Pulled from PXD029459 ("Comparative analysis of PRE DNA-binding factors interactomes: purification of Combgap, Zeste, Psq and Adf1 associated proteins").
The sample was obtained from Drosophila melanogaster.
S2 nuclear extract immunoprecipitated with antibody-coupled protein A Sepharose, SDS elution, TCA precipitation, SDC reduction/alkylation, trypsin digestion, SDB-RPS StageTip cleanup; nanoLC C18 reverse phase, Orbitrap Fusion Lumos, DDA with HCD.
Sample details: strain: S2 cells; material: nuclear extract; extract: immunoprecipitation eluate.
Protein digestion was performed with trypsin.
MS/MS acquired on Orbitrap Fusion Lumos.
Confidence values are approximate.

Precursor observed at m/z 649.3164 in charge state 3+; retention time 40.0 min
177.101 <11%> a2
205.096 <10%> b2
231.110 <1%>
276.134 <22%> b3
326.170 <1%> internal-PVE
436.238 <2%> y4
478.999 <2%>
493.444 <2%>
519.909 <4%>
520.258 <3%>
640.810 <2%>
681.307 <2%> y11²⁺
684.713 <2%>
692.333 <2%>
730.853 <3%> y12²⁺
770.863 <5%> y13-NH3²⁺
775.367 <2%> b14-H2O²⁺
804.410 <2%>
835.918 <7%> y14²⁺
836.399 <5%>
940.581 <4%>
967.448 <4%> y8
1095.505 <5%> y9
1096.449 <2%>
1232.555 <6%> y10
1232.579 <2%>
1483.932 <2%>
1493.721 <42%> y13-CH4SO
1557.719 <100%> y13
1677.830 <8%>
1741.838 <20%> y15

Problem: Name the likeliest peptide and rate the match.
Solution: GFALPVEHQQQQM(ox)GFGR 99%

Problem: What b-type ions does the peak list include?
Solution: b2 and b3.

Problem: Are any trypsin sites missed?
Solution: The peptide contains none.